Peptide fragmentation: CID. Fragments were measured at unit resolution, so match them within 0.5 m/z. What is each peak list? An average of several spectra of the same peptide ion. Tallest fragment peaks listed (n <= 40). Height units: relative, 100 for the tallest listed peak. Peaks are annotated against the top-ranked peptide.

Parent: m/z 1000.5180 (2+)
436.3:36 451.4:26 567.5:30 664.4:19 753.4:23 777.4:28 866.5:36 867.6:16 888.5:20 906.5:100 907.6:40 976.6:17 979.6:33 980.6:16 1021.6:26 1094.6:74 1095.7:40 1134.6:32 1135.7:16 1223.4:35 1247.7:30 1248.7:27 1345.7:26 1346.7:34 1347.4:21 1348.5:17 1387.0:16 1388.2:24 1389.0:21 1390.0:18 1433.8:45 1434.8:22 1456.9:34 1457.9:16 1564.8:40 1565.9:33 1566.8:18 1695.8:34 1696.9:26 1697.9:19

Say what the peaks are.
m/z 436.3: b(1)+
m/z 664.4: y(6)+
m/z 753.4: b(3)+
m/z 777.4: y(7)+
m/z 866.5: b(4)+
m/z 867.6: b(4)+ M+1
m/z 888.5: y(8)-H2O+
m/z 906.5: y(8)+
m/z 907.6: y(8)+ M+1
m/z 979.6: b(5)+
m/z 980.6: b(5)+ M+1
m/z 1021.6: y(9)+
m/z 1094.6: b(6)+
m/z 1095.7: b(6)+ M+1
m/z 1134.6: y(10)+
m/z 1135.7: y(10)+ M+1
m/z 1247.7: y(11)+
m/z 1248.7: y(11)+ M+1
m/z 1433.8: y(12)+
m/z 1434.8: y(12)+ M+1
m/z 1564.8: y(13)+
m/z 1565.9: y(13)+ M+1

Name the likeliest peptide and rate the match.
(itraq8)-MMWLIDELGVEGFR (prob. 0.99)

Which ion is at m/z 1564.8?
The m/z 1564.8 peak is y(13)+, meaning the last 13 residues (MWLIDELGVEGFR), charge 1+.